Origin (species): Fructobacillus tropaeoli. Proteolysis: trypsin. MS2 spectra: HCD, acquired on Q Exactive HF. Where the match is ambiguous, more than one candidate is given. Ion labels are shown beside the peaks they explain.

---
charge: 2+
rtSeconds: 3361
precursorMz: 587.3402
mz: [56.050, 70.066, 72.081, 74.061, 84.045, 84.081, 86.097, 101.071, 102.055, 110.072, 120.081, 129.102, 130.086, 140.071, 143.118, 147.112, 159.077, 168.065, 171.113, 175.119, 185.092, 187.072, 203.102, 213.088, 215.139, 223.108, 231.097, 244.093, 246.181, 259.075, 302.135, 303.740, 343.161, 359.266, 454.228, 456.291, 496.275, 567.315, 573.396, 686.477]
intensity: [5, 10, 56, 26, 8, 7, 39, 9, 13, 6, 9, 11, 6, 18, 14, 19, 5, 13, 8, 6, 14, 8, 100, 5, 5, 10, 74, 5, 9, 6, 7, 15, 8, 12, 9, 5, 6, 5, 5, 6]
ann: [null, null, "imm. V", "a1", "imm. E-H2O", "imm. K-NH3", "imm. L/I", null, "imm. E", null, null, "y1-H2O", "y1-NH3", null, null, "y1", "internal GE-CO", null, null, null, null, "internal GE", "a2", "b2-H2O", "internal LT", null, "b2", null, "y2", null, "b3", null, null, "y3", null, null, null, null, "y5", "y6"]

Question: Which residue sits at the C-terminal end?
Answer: K, that is, lysine.

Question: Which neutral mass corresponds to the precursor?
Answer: 1172.666 Da, where the mass equals 2 times (m/z − 1.00728).

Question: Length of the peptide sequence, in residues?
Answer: It has 11 residues.

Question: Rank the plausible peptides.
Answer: TEAGELTILVK
Confidence: high
Also possible: none found

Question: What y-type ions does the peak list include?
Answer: y1, y2, y3, y5 and y6.

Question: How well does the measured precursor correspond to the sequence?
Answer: The calculated m/z is 587.3399, so the error is +0.5 ppm.

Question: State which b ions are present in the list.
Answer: b2 and b3.